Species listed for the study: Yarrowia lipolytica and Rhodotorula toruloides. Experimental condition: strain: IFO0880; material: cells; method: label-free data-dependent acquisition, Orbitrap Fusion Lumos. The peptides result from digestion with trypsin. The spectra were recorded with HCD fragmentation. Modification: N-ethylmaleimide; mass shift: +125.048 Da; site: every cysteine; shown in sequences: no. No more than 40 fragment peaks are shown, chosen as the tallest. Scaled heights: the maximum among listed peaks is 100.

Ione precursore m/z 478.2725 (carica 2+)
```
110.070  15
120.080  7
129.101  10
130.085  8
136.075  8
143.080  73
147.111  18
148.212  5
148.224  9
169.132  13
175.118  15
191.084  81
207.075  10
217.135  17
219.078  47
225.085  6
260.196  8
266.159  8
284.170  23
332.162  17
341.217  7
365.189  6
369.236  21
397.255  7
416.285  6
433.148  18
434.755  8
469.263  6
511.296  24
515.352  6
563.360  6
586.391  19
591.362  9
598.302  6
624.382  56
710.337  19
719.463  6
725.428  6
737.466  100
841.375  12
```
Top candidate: SMLLNLHK
Conf.: almost certain
Molecular formula: C42H74N12O11S
Monoisotopic mass: 954.5321 Da
Matched intensity: 62%
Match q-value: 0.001
Order taken from the database: none
Interpreted peaks:
110.070: Imm-H
129.101: y1-H2O
130.085: y1-NH3
147.111: y1
191.084: a2
219.078: b2
266.159: y2-H2O
284.170: y2
332.162: b3
341.217: internal-LLN
365.189: internal-NLH
369.236: y6(2+)
397.255: y3
434.755: y7(2+)
469.263: p-H2O(2+)
511.296: y4
624.382: y5
737.466: y6